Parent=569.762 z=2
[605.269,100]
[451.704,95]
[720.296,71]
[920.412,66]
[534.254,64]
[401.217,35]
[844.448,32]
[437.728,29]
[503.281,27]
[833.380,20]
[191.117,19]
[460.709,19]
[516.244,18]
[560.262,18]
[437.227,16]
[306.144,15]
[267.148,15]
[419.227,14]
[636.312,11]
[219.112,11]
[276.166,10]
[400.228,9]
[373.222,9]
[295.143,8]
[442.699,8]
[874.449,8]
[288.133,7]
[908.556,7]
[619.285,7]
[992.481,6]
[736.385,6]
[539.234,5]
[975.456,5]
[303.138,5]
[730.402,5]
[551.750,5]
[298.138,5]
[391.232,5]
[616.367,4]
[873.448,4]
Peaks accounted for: 276.166: y2; 605.269: y5; 303.138: y5^2+; 720.296: y6; 833.380: y7; 920.412: y8; 460.709: y8^2+; 219.112: b2; 306.144: b3; 419.227: b4; 534.254: b5; 451.704: y8-18^2+; 288.133: b3-18; 401.217: b4-18; 516.244: b5-18; 191.117: a2; 391.232: a4
Best hit: AFSLDPCETR
Reliability: 95%
Alternative assignments: AFSIDPCETR [5%]
Mods: none
Molecular formula: C48H75N13O17S
Calculated monoisotopic mass: 1137.5125 Da
Explained intensity: 70%
Bonds covered: 5 of 9

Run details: Protease for the digest: trypsin. Instrument and fragmentation method: LTQ Orbitrap Velos, CID.